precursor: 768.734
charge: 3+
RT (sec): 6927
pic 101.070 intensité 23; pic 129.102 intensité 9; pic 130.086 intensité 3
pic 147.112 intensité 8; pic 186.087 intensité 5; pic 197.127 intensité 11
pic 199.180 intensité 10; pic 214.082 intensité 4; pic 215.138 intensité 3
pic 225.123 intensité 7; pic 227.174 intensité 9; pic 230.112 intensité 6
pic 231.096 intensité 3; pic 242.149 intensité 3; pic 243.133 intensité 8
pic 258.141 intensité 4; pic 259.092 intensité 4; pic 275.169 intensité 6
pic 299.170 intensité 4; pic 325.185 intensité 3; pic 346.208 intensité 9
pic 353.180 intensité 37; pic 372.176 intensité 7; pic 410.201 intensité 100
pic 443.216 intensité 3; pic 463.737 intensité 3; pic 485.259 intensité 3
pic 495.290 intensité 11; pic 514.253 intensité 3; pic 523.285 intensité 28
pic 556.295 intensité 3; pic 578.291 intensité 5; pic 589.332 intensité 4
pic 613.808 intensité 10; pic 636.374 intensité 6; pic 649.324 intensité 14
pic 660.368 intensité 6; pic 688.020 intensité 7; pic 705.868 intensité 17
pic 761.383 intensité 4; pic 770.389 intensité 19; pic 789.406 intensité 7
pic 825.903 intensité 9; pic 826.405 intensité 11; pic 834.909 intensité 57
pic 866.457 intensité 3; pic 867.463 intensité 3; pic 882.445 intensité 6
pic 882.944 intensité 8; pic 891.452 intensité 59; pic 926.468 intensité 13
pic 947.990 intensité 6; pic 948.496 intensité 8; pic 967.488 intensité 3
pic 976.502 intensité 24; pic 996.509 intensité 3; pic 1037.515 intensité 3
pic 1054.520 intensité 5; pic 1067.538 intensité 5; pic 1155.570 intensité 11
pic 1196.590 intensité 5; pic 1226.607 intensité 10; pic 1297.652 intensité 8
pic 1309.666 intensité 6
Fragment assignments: Imm-Q at 101.070, y1-18 at 129.102, y1-17 at 130.086, y1 at 147.112, int(QG) at 186.087, a2 at 197.127, int(LI-28) at 199.180, int(IE-28) at 215.138, b2 at 225.123, int(LI) at 227.174, int(TQ) at 230.112, int(EE-28) at 231.096, int(IQ) at 242.149, int(IE) at 243.133, y2-17 at 258.141, int(EE) at 259.092, y2 at 275.169, int(IQG) at 299.170, a3 at 325.185, y3 at 346.208, b3 at 353.180, int(IEE) at 372.176, b4 at 410.201, y9(2+) at 463.737, int(LIEE) at 485.259, a5 at 495.290, b5 at 523.285, y11(2+) at 578.291, y6 at 589.332, y12(2+) at 613.808, b6 at 636.374, y13(2+) at 649.324, y7 at 660.368, y14(2+) at 705.868, y15-18(2+) at 761.383, y15(2+) at 770.389, y8 at 789.406, y16-18(2+) at 825.903, y16-17(2+) at 826.405, y16(2+) at 834.909, y17-18(2+) at 882.445, y17-17(2+) at 882.944, y17(2+) at 891.452, y9 at 926.468, y18(2+) at 947.990, y18(2+) 13C at 948.496, y19-18(2+) at 967.488, y19(2+) at 976.502, y10 at 1054.520, y11 at 1155.570, y12 at 1226.607, y13 at 1297.652
Proposed peptide: [Gln->pyro-Glu]-QIQGLIEELAATQHEAGSVAQK
Estimated confidence: 99%
Monoisotopic mass: 2303.1757 Da
Matched intensity: 94%
Backbone bonds with an ion: 18 of 21
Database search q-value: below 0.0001
Residues whose order the peaks leave open: Q1-I2, G17-V19

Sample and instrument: The peptides result from digestion with trypsin. Fragmentation was carried out by HCD, with Orbitrap Exploris 480 as the instrument.